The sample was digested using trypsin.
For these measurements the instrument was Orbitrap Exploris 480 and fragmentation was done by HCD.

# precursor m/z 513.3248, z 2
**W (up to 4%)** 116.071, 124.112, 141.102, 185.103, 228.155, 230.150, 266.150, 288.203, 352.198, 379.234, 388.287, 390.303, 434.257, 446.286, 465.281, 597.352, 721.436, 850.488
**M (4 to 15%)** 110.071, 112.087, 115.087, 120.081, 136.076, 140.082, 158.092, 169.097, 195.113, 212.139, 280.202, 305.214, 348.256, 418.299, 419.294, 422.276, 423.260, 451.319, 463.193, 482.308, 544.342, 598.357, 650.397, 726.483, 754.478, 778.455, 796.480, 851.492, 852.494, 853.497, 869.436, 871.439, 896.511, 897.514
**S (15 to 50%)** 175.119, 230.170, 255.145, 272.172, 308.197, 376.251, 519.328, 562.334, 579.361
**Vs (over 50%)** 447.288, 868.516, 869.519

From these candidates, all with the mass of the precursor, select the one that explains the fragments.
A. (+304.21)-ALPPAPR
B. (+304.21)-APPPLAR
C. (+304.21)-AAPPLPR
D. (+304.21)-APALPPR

C fits best.

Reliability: 98%
Labelled peaks: [(112.087, "immonium R-NH3"), (158.092, "y1-NH3"), (175.119, "y1"), (255.145, "y2-NH3"), (266.150, "int APP"), (272.172, "y2"), (305.214, "tag ion"), (308.197, "int PPL"), (348.256, "a1"), (376.251, "b1"), (379.234, "int APPL"), (419.294, "a2"), (447.288, "b2"), (465.281, "y4-NH3"), (482.308, "y4"), (544.342, "b3"), (562.334, "y5-NH3"), (579.361, "y5"), (650.397, "y6"), (726.483, "a5"), (754.478, "b5")]